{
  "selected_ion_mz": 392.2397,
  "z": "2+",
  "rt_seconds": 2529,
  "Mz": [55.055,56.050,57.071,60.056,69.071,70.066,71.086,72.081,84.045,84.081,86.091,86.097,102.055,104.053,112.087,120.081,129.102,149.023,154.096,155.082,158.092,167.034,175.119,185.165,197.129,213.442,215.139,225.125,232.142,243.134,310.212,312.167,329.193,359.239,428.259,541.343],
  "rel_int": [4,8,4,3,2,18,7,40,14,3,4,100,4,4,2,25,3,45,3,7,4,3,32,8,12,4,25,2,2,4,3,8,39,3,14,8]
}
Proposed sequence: ELIVPGR
Est. probability: 99%
PTMs: none
Theoretical neutral mass: 782.4650 Da
Share of listed intensity explained: 72%
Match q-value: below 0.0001
Fragment annotation: imm. P (70.066); imm. V (72.081); imm. E-H2O (84.045); imm. L/I (86.097); a1 (102.055); imm. R-NH3 (112.087); internal PG (155.082); y1-NH3 (158.092); y1 (175.119); internal VP (197.129); a2 (215.139); b2-H2O (225.125); y2 (232.142); b2 (243.134); internal IVP (310.212); y3-NH3 (312.167); y3 (329.193); y4 (428.259); y5 (541.343)

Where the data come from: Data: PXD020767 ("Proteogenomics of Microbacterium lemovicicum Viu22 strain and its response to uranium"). This one is from Microbacterium sp. LEw-1055. Sample details: strain: Viu22. Digestion enzyme: trypsin. Measurements were performed with Q Exactive HF as the instrument.